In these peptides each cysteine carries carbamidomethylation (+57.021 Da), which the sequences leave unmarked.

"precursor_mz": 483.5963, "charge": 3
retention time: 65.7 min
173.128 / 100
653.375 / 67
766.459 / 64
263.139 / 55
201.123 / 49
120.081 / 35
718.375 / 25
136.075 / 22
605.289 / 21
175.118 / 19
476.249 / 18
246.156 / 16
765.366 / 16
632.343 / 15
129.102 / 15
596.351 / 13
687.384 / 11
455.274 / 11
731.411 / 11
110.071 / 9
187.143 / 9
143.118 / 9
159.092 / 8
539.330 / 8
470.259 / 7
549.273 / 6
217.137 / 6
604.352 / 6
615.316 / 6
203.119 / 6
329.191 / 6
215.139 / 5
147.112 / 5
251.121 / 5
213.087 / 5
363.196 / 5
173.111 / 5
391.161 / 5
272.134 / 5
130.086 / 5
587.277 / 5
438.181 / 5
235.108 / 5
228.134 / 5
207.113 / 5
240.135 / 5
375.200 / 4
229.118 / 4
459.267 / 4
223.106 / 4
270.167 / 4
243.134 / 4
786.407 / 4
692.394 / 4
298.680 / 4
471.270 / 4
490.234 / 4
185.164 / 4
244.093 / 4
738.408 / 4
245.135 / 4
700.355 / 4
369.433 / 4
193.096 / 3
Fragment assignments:
y1 +R 175.12
y2 +A 246.16
y3 +E 375.20
y4 +T 476.25
y5 +E 605.29
y6 +L 718.38
b5 632.34
b6 +V 731.41
y5-H2O 587.28
b5-NH3 615.32
a5 604.35
int DQF 391.16
int DQFV 490.23
immonium F 120.08
Likeliest peptide: KLDQFVLETEAR [99%]
Modifications: none; Chemical formula: C64H105N17O21; Calculated mass: 1447.7671 Da; Mass error: -0.0 ppm; Cleavages seen: 7 of 11; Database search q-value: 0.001
Probable co-eluting peptide: SILGGPLGPR, 2+, precursor 483.79. Ions: b2 201.12, y3 329.19, y5 539.33, y6 596.35, y7 653.38, y8 766.46

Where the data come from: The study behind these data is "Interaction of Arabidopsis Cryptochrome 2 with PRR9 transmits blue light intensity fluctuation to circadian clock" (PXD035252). Organism: Arabidopsis thaliana. Sample conditions: genotype: PRR9:PRR9-GFP transgenic; material: seedlings; treatment: blue light 40 µmol m-2 s-1; time: 5 h blue light from ZT0 (ZT5); medium: MS medium with 3% sucrose; extract: GFP-Trap immunoprecipitation of PRR9-GFP, on-bead trypsin digest. Proteolytic enzyme: trypsin. Fragmentation was carried out by HCD, with Orbitrap Fusion Lumos as the instrument.